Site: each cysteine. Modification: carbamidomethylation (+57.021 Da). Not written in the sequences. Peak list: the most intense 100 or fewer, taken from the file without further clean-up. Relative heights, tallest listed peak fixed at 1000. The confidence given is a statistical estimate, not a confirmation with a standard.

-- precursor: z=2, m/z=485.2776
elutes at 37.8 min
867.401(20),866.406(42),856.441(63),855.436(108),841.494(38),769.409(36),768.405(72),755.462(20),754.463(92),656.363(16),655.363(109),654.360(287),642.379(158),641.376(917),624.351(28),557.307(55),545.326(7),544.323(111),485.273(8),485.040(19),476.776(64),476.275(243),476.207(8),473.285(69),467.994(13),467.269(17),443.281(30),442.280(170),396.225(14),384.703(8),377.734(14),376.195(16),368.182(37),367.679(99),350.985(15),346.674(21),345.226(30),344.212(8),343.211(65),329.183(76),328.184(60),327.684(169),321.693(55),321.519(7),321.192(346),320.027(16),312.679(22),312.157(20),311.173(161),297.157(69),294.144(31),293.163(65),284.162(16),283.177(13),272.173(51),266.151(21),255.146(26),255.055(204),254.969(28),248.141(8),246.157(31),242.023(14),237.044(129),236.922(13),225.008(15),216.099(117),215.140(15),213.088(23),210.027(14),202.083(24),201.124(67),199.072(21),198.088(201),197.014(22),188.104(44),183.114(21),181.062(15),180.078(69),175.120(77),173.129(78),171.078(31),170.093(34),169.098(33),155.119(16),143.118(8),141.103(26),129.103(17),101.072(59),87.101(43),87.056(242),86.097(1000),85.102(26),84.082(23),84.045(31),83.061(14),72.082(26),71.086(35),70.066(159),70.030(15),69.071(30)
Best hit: QSIPAQVAR
Assignment confidence: 0.99
PTMs: none
Monoisotopic mass: 968.5403 Da
Precursor error: +0.3 ppm
Precursor neutral mass: 968.541 Da
Order not shown by the fragments: none
Fragment annotation: imm P 70.066, imm V 72.082, imm Q-NH3 84.045, imm L/I 86.097, imm L/I iso1 87.101, a1 101.072, internal-PA-CO 141.103, internal-PA 169.098, y1 175.120, a2 188.104, b2-H2O 198.088, b2-NH3 199.072, b2 216.099, y2 246.157, internal-PAQ 297.157, b3-H2O 311.173, b3-NH3 312.157, y6-NH3++ 312.679, y6++ 321.192, y6++ iso1 321.693, b3 329.183, y3 345.226, y7++ 377.734, internal-PAQV 396.225, y4 473.285, parent-H2O++ 476.275, parent-H2O++ iso1 476.776, y5 544.323, y5 iso1 545.326, y6-NH3 624.351, y6 641.376, y6 iso1 642.379, y7 754.463, y7 iso1 755.462, y8 841.494
Likely also present: ISNPDVAPR (2+, m/z 484.76): b2 201.124, y2 272.173, y3 343.211, y4 442.280, y5 557.307, y6 654.360, y7 768.405, y8 855.436

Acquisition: The peptides come from proteins digested with trypsin. Tandem mass spectra were obtained on Q Exactive.